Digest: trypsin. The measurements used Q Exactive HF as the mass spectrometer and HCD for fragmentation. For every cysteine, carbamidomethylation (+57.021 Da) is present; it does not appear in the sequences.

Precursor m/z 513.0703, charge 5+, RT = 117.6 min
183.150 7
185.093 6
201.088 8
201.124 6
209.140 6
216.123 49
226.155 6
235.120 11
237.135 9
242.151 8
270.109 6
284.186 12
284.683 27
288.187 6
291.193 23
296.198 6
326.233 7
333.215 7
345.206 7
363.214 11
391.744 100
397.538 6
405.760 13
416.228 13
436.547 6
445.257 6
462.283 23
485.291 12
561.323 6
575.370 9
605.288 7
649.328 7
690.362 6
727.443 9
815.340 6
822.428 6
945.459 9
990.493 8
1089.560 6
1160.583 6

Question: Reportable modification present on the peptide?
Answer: No, none to report.

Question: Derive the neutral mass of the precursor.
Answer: 2560.315 Da, where the mass equals 5 times (m/z − 1.00728).

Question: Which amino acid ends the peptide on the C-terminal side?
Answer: Lysine, symbol K.

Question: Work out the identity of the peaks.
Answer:
mz,ion
333.215,y3
561.323,y5
690.362,y6
990.493,y8
1089.560,y9
1160.583,y10
649.328,y11++
945.459,y17++
226.155,b2
363.214,b3
462.283,b4
575.370,b5
288.187,b5++
345.206,b3-H2O
445.257,b4-NH3

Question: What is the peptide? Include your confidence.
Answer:
1. KPHVLPSAEAAYHAVYHELDSVK (99%)